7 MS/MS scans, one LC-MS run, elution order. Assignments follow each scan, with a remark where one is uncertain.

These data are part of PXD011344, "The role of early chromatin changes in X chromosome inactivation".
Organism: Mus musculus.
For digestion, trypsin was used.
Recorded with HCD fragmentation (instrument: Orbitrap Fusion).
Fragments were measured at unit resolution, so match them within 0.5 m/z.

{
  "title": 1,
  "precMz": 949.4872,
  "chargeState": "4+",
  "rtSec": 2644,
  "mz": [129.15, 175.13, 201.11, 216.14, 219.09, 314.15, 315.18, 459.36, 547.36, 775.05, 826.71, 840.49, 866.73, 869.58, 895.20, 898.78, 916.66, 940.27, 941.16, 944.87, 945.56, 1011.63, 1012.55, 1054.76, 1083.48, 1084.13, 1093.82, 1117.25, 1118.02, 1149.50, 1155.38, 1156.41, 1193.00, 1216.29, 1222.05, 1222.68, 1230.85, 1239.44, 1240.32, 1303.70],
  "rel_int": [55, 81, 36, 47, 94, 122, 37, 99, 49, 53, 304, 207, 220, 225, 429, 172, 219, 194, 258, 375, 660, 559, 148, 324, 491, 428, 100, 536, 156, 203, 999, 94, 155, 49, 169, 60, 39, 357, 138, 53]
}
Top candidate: MSINTSEGQQLKPGHYVKPNLRPSEAEALAGMPSR with an M+1 precursor (80%); alternatively MSINTSEGQQLKPGHYVKPN(deam)LRPSEAEALAGMPSR (10%)
Labelled peaks (best match): 175.13 [y1]; 898.78 [y17 2+]; 1093.82 [y20 2+]; 1239.44 [y23 2+]; 826.71 [y23 3+]; 869.58 [y24 3+]; 1117.25 [y31 3+]; 1155.38 [y32 3+]; 1193.00 [y33 3+]; 1222.05 [y34 3+]; 219.09 [b2]; 201.11 [b2-H2O]; 314.15 [b3-H2O]; 1011.63 [y28 3+ or y19 2+]; 1083.48 [y30 3+ or b30 3+]; 944.87 [p-H2O 4+]

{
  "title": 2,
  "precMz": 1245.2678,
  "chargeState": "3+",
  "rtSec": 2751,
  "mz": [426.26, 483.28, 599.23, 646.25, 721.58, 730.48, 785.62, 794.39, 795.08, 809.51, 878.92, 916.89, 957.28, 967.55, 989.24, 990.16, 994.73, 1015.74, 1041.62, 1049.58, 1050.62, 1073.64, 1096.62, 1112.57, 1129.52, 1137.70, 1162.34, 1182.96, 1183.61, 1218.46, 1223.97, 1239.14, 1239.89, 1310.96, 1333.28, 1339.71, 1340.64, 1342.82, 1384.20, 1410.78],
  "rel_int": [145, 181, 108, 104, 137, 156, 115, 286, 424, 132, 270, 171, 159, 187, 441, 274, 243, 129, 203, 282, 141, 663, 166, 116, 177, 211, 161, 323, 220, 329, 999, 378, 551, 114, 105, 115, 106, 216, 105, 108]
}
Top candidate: VTFHNKGQHPLSIQPM(ox)GVSFTAENEGTYYGPPGR with an M+1 precursor (80%)
Labelled peaks: 426.26 [y4]; 483.28 [y5]; 646.25 [y6]; 809.51 [y7]; 967.55 [y9]; 1096.62 [y10]; 1339.71 [y12]; 1410.78 [y13]; 1073.64 [y20 2+]; 1137.70 [y21 2+]; 1342.82 [y25 2+]; 599.23 [b5]; 1049.58 [b9]; 730.48 [b13 2+]; 794.39 [b14 2+]; 994.73 [b18 2+]; 1162.34 [b21 2+]; 916.89 [b16 2+ or b25-H2O 3+]; 1129.52 [y31 3+ or b10-NH3]; 1239.14 [p-H2O 3+]; 1050.62 [b9 isotope]; 1340.64 [y12 isotope]

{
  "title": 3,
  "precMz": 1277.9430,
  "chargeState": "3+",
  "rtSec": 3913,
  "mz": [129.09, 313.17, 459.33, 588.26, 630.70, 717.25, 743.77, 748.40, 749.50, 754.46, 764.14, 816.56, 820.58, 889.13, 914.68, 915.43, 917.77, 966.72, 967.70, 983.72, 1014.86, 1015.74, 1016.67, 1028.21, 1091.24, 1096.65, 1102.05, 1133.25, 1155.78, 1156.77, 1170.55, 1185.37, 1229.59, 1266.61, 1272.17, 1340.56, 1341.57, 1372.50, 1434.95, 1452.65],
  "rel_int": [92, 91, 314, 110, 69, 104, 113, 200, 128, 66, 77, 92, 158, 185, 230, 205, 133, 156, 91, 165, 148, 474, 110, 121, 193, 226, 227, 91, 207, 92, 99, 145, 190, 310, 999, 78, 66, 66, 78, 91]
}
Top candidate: NGSFWRPPPLNPYLHGMSEEQETEAFVEEPSKK with an M+1 precursor (85%)
Explained intensity: 39%
Bond coverage: 14 of 32
Source protein: U2 snRNP-associated SURP motif-containing protein (U2surp, Q6NV83)
Labelled peaks: 459.33 [y4]; 588.26 [y5]; 717.25 [y6]; 816.56 [y7]; 1028.21 [y18 2+]; 1096.65 [y19 2+]; 1340.56 [y23 2+]; 748.40 [b6]; 1266.61 [b11]; 764.14 [b13 2+]; 820.58 [b14 2+]; 889.13 [b15 2+]; 917.77 [b16 2+]; 1091.24 [b19 2+]; 1155.78 [b20 2+]; 1434.95 [b25 2+]; 129.09 [y1-H2O]

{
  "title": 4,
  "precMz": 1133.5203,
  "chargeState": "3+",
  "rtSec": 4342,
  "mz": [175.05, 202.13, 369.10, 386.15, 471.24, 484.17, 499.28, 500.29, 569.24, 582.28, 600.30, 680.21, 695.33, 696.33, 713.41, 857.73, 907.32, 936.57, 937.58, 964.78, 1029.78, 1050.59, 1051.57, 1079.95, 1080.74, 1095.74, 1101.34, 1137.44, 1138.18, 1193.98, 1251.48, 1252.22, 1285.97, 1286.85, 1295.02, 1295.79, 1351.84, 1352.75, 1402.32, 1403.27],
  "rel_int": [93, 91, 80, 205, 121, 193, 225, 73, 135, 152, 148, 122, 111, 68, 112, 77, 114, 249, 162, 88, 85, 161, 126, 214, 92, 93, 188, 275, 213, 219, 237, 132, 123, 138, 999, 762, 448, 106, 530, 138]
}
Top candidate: SNS(ph)DITISDIDTEDVLDQHAVNPNTGAALHR (80%); alternatively S(ph)NSDITISDIDTEDVLDQHAVNPNTGAALHR (15%)
Source protein: Signal-induced proliferation-associated 1-like protein 2 (Sipa1l2, Q80TE4)
Labelled peaks (best match): 175.05 [y1]; 936.57 [y9]; 1050.59 [y10]; 857.73 [y16 2+]; 907.32 [y17 2+]; 964.78 [y18 2+]; 1079.95 [y20 2+]; 1137.44 [y21 2+]; 1193.98 [y22 2+]; 1251.48 [y23 2+]; 1295.02 [y24 2+]; 202.13 [b2]; 369.10 [b3]; 484.17 [b4]; 386.15 [b4-H3PO4]; 499.28 [b5-H3PO4]; 600.30 [b6-H3PO4]; 680.21 [b6-H2O]; 713.41 [b7-H3PO4]; 569.24 [a5]; 1101.34 [p-H3PO4 3+]; 500.29 [b5-H3PO4 isotope]; 937.58 [y9 isotope]; 1051.57 [y10 isotope]

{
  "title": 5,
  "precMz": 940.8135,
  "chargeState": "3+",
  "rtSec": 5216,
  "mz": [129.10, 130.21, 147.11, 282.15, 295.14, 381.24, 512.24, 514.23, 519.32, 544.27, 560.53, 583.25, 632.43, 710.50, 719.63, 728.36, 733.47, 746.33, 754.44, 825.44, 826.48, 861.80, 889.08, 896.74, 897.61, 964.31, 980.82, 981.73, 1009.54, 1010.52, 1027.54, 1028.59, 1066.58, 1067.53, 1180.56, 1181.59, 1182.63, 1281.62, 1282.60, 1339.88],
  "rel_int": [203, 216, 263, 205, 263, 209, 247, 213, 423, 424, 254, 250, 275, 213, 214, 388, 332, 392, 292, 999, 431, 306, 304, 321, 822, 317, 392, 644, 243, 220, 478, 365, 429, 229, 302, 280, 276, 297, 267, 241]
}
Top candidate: TTPPSVYPLAPGSAAQTNSM(ox)VTLGCLVK with an M+1 precursor (50%); alternatively TTPPSVYPLAPGSAAQTN(deam)SM(ox)VTLGCLVK (20%); alternatively TTPPSVYPLAPGSAAQ(deam)TNSM(ox)VTLGCLVK (20%)
Labelled peaks (best match): 147.11 [y1]; 519.32 [y5]; 632.43 [y6]; 733.47 [y7]; 1066.58 [y10]; 1180.56 [y11]; 1281.62 [y12]; 896.74 [y18 2+]; 583.25 [b6]; 746.33 [b7]; 1027.54 [b10]; 514.23 [b10 2+]; 129.10 [y1-H2O]; 282.15 [b3-H2O]; 728.36 [b7-H2O]; 825.44 [b8-H2O]; 1009.54 [b10-H2O]; 826.48 [b8-H2O isotope]; 1028.59 [b10 isotope]; 1067.53 [y10 isotope]; 1282.60 [y12 isotope]

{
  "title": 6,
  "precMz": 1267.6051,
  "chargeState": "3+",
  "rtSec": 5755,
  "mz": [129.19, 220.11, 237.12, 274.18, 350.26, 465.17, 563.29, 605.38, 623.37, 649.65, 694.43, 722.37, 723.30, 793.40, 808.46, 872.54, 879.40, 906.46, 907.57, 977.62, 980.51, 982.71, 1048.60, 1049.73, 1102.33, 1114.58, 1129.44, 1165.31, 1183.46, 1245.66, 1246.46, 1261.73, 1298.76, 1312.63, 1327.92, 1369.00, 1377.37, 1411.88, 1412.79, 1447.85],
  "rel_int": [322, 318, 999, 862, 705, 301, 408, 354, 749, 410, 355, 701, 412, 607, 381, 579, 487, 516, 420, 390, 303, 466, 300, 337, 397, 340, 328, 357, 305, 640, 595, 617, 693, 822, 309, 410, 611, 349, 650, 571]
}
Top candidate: VHLDSAVALAAESPVNMMPWQGDTNNMIDRFDVR with an M+1 precursor (55%); alternatively VHLDSAVALAAESPVNMMPWQGDTN(deam)NMIDRFDVR (10%); alternatively VHLDSAVALAAESPVNMMPWQGDTNN(deam)MIDRFDVR (10%); alternatively VHLDSAVALAAESPVNMMPWQ(deam)GDTNNMIDRFDVR (5%)
Source protein: CLK4-associating serine/arginine rich protein (Clasrp, Q8CFC7)
Labelled peaks (best match): 274.18 [y2]; 1447.85 [y25 2+]; 237.12 [b2]; 350.26 [b3]; 465.17 [b4]; 623.37 [b6]; 722.37 [b7]; 793.40 [b8]; 906.46 [b9]; 977.62 [b10]; 1048.60 [b11]; 723.30 [b7 isotope]

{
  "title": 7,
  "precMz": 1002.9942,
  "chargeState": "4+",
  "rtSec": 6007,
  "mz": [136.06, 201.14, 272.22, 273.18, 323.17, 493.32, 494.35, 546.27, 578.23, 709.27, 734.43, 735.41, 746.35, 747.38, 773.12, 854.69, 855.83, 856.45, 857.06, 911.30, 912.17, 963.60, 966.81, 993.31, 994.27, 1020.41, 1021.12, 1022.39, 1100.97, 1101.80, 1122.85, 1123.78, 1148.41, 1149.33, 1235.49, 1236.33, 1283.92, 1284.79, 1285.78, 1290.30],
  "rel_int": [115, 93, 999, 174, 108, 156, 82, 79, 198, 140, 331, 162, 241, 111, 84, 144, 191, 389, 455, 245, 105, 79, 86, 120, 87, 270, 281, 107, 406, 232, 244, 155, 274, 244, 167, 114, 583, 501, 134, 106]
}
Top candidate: DLYDAMPGSPPQGLPPQPYPIATHGGSIQYIPFDDPR with an M+1 precursor (70%); alternatively DLYDAMPGSPPQGLPPQPYPIATHGGSIQ(deam)YIPFDDPR (15%)
Source protein: Junctional cadherin 5-associated protein (Jcad, Q5DTX6)
Labelled peaks (best match): 272.22 [y2]; 746.35 [y6]; 1022.39 [y8]; 1122.85 [y20 2+]; 1235.49 [y22 2+]; 1283.92 [y23 2+]; 856.45 [y23 3+]; 1020.41 [y28 3+]; 1100.97 [y31 3+]; 578.23 [b5]; 709.27 [b6]; 201.14 [a2]; 136.06 [imm(Y)]; 747.38 [y6 isotope]